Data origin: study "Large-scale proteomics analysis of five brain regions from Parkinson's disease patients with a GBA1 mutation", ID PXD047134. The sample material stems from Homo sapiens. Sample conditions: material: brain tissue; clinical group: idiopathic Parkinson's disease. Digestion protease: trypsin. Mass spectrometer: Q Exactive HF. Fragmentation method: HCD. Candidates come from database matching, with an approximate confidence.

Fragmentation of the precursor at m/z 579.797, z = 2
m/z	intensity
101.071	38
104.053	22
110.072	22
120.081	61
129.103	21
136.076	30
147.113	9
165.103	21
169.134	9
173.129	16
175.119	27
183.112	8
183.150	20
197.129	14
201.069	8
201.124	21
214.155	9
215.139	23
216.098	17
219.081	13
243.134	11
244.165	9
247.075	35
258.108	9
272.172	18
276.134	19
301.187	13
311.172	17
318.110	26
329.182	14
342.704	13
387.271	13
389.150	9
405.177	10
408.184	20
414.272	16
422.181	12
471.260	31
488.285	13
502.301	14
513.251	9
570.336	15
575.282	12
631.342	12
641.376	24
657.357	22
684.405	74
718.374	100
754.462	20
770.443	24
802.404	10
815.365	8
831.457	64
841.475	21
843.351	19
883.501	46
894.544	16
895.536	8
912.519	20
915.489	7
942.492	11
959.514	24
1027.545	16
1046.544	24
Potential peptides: {"MDAAIQDLGPK": 0.99}
Formula: C49H83N13O17S
Theoretical neutral mass: 1157.5751 Da
Matched intensity: 25%
Bonds covered: 9 of 10
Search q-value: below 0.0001
From protein: TBC1 domain family member 24 (TBC1D24, Q9ULP9)
Species: Homo sapiens
Stretches of unproven order: Q6-D7
Fragment matches: 147.11 is y_1; 244.17 is y_2; 301.19 is y_3; 414.27 is y_4; 657.36 is y_6; 329.18 is y_6++; 770.44 is y_7; 841.48 is y_8; 912.52 is y_9; 1027.55 is y_10; 247.08 is b_2; 318.11 is b_3; 389.15 is b_4; 129.10 is y_1-H2O; 219.08 is a_2; 258.11 is int(DAA); 101.07 is immonium Q; 104.05 is immonium M
Looks chimeric with: FQELAVQAPR, 2+, precursor 579.82. Ions: 175.12 is y_1; 272.17 is y_2; 276.13 is b_2; 405.18 is b_3; 570.34 is y_5; 641.38 is y_6; 754.46 is y_7; 883.50 is y_8